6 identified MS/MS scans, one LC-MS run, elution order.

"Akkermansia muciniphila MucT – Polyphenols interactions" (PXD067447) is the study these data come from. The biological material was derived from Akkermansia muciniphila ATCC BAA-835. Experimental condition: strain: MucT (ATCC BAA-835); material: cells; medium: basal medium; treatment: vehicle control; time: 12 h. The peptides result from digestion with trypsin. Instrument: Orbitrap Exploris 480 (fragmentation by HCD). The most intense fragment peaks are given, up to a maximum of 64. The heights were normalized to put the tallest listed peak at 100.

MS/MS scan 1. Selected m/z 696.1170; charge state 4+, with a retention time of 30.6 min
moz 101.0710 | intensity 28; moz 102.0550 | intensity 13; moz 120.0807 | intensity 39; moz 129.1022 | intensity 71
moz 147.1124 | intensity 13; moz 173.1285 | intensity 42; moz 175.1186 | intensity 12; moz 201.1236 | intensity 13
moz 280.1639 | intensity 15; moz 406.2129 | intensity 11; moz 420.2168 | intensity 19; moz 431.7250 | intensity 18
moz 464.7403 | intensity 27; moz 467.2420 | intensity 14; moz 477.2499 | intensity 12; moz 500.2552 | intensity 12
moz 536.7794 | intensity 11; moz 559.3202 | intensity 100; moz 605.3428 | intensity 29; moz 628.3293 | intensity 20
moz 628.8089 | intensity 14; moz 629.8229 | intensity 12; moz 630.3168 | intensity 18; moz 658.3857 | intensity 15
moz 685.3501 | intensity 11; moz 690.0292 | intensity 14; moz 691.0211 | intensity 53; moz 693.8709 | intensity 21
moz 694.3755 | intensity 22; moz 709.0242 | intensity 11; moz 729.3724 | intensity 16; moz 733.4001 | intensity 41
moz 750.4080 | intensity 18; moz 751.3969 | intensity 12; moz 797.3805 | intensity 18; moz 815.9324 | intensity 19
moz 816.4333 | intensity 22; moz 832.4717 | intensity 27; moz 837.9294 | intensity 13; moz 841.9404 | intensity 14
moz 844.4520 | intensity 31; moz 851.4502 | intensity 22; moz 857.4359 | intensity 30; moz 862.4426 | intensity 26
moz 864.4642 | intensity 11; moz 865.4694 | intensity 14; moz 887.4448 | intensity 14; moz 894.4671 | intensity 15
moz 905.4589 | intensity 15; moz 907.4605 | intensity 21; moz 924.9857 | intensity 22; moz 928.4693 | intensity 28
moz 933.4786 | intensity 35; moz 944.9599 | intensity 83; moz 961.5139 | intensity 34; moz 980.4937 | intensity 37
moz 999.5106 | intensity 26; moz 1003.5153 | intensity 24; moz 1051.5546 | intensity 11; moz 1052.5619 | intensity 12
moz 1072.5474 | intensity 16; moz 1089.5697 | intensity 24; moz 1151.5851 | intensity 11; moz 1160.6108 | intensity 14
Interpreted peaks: 175.12 is y1 +R; 559.32 is y5; 280.16 is y5++; 658.39 is y6 +V; 844.45 is y8 +GE; 629.82 is y12++; 420.22 is y12+++; 693.87 is y13++ +K; 750.41 is y14++ +L; 815.93 is y15++ +M; 851.45 is y16++ +A; 924.99 is y17++ +F; 605.34 is b5; 733.40 is b6 +Q; 862.44 is b7 +E; 431.73 is b7++; 933.48 is b8 +A; 467.24 is b8++; 1151.59 is b10 +FA; 905.46 is b16++; 101.07 is imm(Q); 102.06 is imm(E); 120.08 is imm(F); 694.38 is y13++ isotope; 816.43 is y15++ isotope
Proposed peptides:
* ARLTYQEAFAMLKGNDKGEVPSTVR: 0.99
Molecular formula: C121H197N35O38S; Matched intensity: 42%; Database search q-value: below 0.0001

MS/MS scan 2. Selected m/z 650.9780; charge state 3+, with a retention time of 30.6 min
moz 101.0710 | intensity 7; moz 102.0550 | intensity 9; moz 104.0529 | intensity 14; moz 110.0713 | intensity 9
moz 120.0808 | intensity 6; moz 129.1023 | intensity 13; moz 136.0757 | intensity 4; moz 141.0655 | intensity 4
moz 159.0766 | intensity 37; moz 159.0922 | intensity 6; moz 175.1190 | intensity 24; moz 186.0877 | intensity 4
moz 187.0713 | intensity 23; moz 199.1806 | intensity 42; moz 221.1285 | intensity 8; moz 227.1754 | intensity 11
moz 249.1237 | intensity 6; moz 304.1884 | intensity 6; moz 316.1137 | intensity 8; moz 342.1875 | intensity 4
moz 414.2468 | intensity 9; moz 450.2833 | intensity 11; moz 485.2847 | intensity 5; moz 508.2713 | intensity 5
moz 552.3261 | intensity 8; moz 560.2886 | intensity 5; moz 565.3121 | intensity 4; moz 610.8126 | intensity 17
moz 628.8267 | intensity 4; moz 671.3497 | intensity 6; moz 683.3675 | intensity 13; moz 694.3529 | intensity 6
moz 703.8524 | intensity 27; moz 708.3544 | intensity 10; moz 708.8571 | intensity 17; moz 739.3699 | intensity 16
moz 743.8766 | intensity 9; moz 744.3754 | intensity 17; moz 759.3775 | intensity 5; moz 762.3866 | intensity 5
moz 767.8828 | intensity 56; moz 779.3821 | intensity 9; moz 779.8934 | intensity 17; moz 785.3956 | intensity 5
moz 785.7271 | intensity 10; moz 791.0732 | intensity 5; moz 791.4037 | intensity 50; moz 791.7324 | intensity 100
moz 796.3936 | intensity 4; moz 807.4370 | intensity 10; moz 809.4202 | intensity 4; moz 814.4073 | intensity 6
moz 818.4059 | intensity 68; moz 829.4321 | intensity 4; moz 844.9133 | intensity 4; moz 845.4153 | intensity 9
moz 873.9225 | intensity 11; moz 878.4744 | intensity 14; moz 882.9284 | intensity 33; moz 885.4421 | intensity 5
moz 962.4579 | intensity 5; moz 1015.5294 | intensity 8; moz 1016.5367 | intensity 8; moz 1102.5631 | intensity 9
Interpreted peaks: 175.12 is y1 +R; 414.25 is y4 +PAA; 485.28 is y5 +A; 560.29 is y9++; 610.81 is y10++ +T; 703.85 is y11++ +W; 739.37 is y12++ +A; 767.88 is y13++ +G; 818.41 is y14++ +T; 882.93 is y15++ +E; 187.07 is b2 +DA; 316.11 is b3 +E; 873.92 is y15-H2O++; 159.08 is a2; 102.06 is imm(E); 136.08 is imm(Y); 159.09 is imm(W)
Proposed peptides:
* DAETGAWTYREWAPAAR: 0.99
Molecular formula: C87H123N25O27; Matched intensity: 40%; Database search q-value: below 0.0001
Probably co-isolated: LLPLRNAMMAAGQQSHALEDFKR, charge 4, m/z 650.09; its peaks: 227.18 is b2; 450.28 is y3; 565.31 is y4; 694.35 is y5; 807.44 is y6; 878.47 is y7; 1015.53 is y8; 1102.56 is y9

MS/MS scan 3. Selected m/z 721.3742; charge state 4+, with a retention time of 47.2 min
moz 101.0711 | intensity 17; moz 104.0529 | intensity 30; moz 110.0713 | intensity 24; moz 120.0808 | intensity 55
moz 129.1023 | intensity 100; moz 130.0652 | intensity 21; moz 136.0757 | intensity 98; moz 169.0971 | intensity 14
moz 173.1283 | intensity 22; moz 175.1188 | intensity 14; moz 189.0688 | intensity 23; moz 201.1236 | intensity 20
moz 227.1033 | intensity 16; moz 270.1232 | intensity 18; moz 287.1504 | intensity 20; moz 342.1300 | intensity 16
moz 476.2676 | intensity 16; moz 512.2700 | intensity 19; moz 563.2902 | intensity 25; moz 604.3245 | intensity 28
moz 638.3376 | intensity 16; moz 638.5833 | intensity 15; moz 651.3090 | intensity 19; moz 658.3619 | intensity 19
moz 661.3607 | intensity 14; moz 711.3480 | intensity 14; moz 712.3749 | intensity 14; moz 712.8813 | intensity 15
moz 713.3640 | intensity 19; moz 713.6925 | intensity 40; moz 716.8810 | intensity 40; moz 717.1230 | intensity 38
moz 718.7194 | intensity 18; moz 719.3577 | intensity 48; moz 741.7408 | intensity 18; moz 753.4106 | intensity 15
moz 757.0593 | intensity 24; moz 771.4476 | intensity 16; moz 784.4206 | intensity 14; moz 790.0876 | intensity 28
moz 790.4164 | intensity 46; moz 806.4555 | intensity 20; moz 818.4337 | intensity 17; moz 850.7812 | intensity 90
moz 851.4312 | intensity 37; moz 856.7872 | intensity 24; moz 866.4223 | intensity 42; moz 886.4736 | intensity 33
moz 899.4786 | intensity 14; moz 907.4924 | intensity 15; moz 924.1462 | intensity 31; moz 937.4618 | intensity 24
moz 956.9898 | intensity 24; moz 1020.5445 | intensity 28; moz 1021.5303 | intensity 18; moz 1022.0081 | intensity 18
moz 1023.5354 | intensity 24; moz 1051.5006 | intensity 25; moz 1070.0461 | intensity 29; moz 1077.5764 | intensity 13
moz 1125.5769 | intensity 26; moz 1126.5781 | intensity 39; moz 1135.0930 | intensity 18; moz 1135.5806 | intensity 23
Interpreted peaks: 175.12 is y1 +R; 476.27 is y4 +AMV; 604.32 is y5 +Q; 719.36 is y6 +D; 866.42 is y7 +F; 937.46 is y8 +A; 1051.50 is y9 +N; 1020.54 is y17++; 1077.58 is y18++ +N; 718.72 is y18+++; 1135.09 is y19++ +D; 757.06 is y19+++; 790.09 is y20+++ +V; 856.79 is y22+++ +SL; 1126.58 is y19-NH3++; 711.35 is b6-H2O; 713.36 is b12-H2O++; 851.43 is b14-NH3++; 907.49 is b15-H2O++; 101.07 is a1; 287.15 is a2; 716.88 is prec-H2O++++; 717.12 is prec-NH3++++; 104.05 is imm(M); 120.08 is imm(F); 790.42 is y20+++ isotope
Proposed peptides:
* QWSLVDNPSLRFKFLNAFDQAMVR: 0.99
Molecular formula: C132H200N36O35S; Matched intensity: 42%; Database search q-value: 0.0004

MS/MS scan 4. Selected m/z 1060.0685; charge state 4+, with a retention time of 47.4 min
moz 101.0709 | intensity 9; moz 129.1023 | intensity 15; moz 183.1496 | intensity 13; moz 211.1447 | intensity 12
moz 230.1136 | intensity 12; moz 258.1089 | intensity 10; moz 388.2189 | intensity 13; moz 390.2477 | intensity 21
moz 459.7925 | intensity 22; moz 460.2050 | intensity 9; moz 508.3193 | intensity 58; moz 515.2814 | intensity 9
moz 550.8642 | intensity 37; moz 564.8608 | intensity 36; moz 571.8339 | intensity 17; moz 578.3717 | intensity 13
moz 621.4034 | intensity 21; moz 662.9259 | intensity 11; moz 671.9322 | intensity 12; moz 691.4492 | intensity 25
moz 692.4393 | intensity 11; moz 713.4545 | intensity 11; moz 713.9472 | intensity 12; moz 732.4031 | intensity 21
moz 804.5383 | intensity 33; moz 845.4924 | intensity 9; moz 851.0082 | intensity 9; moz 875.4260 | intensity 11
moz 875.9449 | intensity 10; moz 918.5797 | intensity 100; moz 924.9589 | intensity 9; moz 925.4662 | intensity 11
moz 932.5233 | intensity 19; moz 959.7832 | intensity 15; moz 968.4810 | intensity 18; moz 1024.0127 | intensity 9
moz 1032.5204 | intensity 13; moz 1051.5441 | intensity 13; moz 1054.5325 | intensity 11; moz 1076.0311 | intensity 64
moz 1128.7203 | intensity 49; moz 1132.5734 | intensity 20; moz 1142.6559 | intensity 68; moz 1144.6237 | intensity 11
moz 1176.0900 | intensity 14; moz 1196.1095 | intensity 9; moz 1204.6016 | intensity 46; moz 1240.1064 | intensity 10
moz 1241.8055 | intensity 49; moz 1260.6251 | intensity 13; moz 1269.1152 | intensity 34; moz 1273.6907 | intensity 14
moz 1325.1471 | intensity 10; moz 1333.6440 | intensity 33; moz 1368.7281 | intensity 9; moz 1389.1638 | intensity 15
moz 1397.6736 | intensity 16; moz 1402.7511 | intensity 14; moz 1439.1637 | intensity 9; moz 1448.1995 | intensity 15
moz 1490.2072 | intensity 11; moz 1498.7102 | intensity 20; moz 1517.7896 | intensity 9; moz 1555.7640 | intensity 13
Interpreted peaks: 390.25 is y3 +KSR; 732.40 is y6 +NLD; 845.49 is y7 +I; 932.52 is y8 +S; 1142.66 is y10 +PL; 571.83 is y10++; 1273.69 is y11 +M; 1402.75 is y12 +E; 1517.79 is y13 +D; 875.43 is y15++ +TM; 924.96 is y16++ +V; 968.48 is y17++ +S; 1032.52 is y18++ +Q; 1076.03 is y19++ +S; 1132.57 is y20++ +I; 1176.09 is y21++ +S; 1204.60 is y22++ +G; 1269.12 is y23++ +E; 1333.64 is y24++ +E; 1397.67 is y25++ +Q; 1448.20 is y26++ +T; 1498.71 is y27++ +T; 578.37 is b5; 691.45 is b6 +L; 804.54 is b7 +I; 918.58 is b8 +N; 459.79 is b8++; 508.32 is b9++ +P; 1128.72 is b10 +L; 564.86 is b10++; 1241.81 is b11 +I; 621.40 is b11++; 671.93 is b12++ +T; 851.01 is b15++ +TQE; 1024.01 is y18-NH3++; 1196.11 is y22-NH3++; 1260.63 is y23-NH3++; 1325.15 is y24-NH3++; 1389.16 is y25-NH3++; 1490.21 is y27-NH3++; 662.93 is b12-H2O++; 713.45 is b13-H2O++; 713.95 is b13-NH3++; 183.15 is int PL-CO; 211.14 is int PL; 230.11 is int TQ; 258.11 is int QE; 460.21 is int TTQE; 101.07 is imm(Q); 925.47 is y16++ isotope
Proposed peptides:
* ILTLHLINPLITTQEEGSISQSVTMDEMPLSINLDKSR: 0.90
Molecular formula: C183H310N48O62S2; Matched intensity: 86%; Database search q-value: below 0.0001

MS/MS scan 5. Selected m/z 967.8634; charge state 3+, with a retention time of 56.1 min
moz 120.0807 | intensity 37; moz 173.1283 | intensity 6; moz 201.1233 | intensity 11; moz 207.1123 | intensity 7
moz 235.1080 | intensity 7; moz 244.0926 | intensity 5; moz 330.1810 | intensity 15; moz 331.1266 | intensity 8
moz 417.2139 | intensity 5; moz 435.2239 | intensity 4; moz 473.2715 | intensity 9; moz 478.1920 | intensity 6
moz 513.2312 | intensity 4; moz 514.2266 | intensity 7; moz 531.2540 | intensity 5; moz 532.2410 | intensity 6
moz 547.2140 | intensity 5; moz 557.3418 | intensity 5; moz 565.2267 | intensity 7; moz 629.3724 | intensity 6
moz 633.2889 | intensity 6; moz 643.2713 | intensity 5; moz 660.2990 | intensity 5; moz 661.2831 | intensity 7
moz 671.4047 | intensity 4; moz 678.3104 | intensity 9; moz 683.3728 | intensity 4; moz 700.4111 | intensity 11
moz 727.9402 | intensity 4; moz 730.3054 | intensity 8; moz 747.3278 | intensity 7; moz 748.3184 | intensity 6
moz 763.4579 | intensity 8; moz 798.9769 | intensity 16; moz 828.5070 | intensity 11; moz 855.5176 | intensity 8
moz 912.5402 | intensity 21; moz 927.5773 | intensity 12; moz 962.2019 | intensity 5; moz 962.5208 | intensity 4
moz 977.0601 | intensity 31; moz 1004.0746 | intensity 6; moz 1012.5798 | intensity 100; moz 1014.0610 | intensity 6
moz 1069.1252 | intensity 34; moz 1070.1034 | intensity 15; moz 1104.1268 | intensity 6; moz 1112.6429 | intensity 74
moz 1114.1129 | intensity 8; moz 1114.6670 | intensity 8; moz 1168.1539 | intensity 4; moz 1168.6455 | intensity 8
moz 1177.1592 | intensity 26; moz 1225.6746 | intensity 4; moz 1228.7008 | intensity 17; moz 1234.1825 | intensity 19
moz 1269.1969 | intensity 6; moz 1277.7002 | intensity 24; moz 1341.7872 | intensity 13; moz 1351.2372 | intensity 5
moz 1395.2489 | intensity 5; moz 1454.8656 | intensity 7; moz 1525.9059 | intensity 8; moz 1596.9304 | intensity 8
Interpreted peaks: 473.27 is y5; 629.37 is y6 +R; 700.41 is y7 +A; 828.51 is y8 +K; 927.58 is y9 +V; 557.34 is y11++ +SV; 1228.70 is y12 +D; 1341.79 is y13 +I; 1454.87 is y14 +L; 727.94 is y14++; 1525.91 is y15 +A; 763.46 is y15++; 1596.93 is y16 +A; 798.98 is y16++; 855.52 is y17++ +I; 912.54 is y18++ +N; 977.06 is y19++ +E; 1012.58 is y20++ +A; 1069.13 is y21++ +I; 1112.64 is y22++ +S; 1177.16 is y23++ +E; 1234.18 is y24++ +N; 1277.70 is y25++ +S; 1351.24 is y26++ +F; 201.12 is b2 +LS; 435.22 is b4 +FS; 678.31 is b6 +NE; 1004.07 is y20-NH3++; 1104.13 is y22-NH3++; 1168.15 is y23-H2O++; 1168.65 is y23-NH3++; 1225.67 is y24-NH3++; 330.18 is b3-H2O; 417.21 is b4-H2O; 531.25 is b5-H2O; 532.24 is b5-NH3; 660.30 is b6-H2O; 661.28 is b6-NH3; 747.33 is b7-H2O; 748.32 is b7-NH3; 173.13 is a2; 207.11 is int SF-CO; 235.11 is int SF; 244.09 is int NE; 331.13 is int SNE; 478.19 is int FSNE; 120.08 is imm(F)
Proposed peptides:
* LSFSNESIAENIAALIDSVVKARPASAK: 0.99
Molecular formula: C127H213N35O42; Matched intensity: 86%; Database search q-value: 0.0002

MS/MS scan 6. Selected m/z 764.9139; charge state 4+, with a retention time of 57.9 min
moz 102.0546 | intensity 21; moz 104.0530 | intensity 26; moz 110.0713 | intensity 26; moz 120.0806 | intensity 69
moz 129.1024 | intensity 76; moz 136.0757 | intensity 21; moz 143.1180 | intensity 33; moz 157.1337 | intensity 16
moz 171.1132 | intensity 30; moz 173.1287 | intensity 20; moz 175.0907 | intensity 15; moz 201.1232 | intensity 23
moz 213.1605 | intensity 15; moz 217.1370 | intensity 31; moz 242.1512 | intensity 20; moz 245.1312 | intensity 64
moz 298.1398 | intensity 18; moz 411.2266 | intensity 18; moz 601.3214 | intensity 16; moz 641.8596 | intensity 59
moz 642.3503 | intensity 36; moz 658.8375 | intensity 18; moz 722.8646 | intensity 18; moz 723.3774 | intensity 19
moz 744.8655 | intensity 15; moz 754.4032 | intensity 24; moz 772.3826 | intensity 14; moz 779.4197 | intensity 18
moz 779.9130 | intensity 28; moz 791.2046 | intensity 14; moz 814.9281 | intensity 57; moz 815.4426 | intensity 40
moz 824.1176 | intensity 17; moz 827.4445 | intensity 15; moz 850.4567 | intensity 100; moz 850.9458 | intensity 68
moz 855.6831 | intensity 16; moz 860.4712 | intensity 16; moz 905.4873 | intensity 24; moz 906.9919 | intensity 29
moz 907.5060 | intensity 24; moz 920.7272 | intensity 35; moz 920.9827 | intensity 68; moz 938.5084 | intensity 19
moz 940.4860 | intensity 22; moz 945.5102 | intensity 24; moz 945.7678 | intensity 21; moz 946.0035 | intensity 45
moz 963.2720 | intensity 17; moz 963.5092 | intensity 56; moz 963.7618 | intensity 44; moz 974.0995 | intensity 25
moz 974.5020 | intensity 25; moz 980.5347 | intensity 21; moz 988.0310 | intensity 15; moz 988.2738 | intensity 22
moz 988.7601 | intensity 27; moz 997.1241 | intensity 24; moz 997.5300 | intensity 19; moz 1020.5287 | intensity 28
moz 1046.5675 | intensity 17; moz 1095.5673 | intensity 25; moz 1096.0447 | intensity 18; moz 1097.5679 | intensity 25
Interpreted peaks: 601.32 is y10++; 658.84 is y11++ +D; 722.86 is y12++ +Q; 779.42 is y13++ +L; 814.93 is y14++ +A; 850.46 is y15++ +A; 906.99 is y16++ +I; 980.53 is y17++ +F; 1095.57 is y19++ +DD; 245.13 is b2 +IM; 754.40 is b7; 1097.57 is b10 +LDD; 217.14 is a2; 298.14 is int PAE; 102.05 is imm(E); 104.05 is imm(M); 120.08 is imm(F)
Proposed peptides:
* IMVPAEILDDFIAALQDIRETLKQQGE: 0.90
Molecular formula: C135H222N34O44S; Matched intensity: 31%; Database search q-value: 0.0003